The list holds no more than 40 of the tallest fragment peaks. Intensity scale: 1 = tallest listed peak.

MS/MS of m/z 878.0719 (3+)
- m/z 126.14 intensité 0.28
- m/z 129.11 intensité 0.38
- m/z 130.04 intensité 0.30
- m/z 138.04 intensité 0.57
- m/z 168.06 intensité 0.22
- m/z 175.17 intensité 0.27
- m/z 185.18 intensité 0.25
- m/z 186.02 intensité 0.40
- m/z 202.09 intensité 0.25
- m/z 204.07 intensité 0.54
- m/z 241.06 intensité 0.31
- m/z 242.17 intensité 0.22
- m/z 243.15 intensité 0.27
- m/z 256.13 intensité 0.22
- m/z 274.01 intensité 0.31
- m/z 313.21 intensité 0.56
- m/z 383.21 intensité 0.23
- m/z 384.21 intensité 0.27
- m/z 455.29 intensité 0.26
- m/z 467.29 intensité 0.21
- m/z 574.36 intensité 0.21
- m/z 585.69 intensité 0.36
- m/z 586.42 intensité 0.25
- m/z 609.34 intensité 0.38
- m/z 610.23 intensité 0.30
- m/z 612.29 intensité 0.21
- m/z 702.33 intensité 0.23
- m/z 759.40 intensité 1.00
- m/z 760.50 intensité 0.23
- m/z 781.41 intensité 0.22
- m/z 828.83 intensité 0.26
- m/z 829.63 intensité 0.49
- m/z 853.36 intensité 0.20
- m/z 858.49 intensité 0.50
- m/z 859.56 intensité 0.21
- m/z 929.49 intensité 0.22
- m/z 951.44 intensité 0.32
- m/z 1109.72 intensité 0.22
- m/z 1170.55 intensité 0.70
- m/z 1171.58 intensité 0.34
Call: no reliable match

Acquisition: The sample under study is from Mus musculus. Spectra were acquired on Orbitrap Fusion Lumos. Low-resolution MS/MS; allow 0.5 m/z on fragment masses.